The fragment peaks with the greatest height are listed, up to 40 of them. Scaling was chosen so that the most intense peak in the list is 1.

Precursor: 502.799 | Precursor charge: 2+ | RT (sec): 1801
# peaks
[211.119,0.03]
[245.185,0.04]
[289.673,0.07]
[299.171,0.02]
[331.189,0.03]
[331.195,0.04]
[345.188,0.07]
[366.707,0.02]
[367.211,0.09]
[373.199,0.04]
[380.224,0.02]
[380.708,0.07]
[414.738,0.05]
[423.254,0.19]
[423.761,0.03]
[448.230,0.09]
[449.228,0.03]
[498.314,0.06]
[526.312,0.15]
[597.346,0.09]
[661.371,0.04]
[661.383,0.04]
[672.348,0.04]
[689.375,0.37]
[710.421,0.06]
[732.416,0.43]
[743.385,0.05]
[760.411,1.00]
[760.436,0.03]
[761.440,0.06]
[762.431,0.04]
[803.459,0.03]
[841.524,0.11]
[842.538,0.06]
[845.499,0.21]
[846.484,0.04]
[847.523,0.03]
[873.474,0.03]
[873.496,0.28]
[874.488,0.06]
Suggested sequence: YGARIQALL - very strong, 99%
Molecular formula: C46H77N13O12
Theoretical neutral mass: 1003.5815 Da
Bonds covered: 5 of 8
Species: Mus musculus
Neutral mass: 1003.583 Da
Stretches of unproven order: G2-R4, I5-Q6
Fragment assignments: 245.185 y2+; 345.188 b6++; 380.708 b7++; 448.230 b4+; 672.348 b6-NH3+; 689.375 b6+; 732.416 a7+; 743.385 b7-NH3+; 760.411 b7+; 841.524 y8+; 845.499 a8+; 873.496 b8+

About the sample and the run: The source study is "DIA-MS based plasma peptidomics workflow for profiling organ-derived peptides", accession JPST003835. organism=Mus musculus. Conditions of this sample: material: plasma; extract: endogenous peptide extract. Protease treatment was omitted before the peptides were measured. Acquired on timsTOF HT.